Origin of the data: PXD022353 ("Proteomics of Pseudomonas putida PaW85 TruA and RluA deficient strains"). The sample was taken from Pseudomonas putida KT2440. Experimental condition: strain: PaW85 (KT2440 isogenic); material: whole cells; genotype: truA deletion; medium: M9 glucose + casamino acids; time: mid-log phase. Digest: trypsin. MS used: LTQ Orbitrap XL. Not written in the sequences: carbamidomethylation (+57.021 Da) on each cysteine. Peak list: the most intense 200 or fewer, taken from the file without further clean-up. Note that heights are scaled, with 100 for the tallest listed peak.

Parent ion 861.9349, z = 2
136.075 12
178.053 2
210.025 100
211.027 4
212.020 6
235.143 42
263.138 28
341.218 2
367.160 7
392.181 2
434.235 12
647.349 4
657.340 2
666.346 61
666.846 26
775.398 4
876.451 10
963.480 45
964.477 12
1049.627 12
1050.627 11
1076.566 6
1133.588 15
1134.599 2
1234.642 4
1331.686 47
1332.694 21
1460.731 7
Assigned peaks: 136.075 [imm Y]; 235.143 [a2]; 263.138 [b2]; 392.181 [b3]; 434.235 [y4]; 647.349 [y6]; 657.340 [y13-H2O^2+]; 666.346 [y13^2+]; 666.846 [y13^2+ isotope]; 775.398 [y7]; 876.451 [y8]; 963.480 [y9]; 964.477 [y9 isotope]; 1076.566 [y10]; 1133.588 [y11]; 1134.599 [y11 isotope]; 1234.642 [y12]; 1331.686 [y13]; 1332.694 [y13 isotope]; 1460.731 [y14]
Leading candidate: YVEPTGLSTQNVSTAR [high]
Formula: C73H119N21O27
Calculated mass: 1721.8584 Da
Intensity explained: 71%
Cleavages seen: 10 of 15
Protein match: Periplasmic murein D-alanyl-D-alanine endopeptidase (pbpG, Q88GD0)
Protein positions: 164-179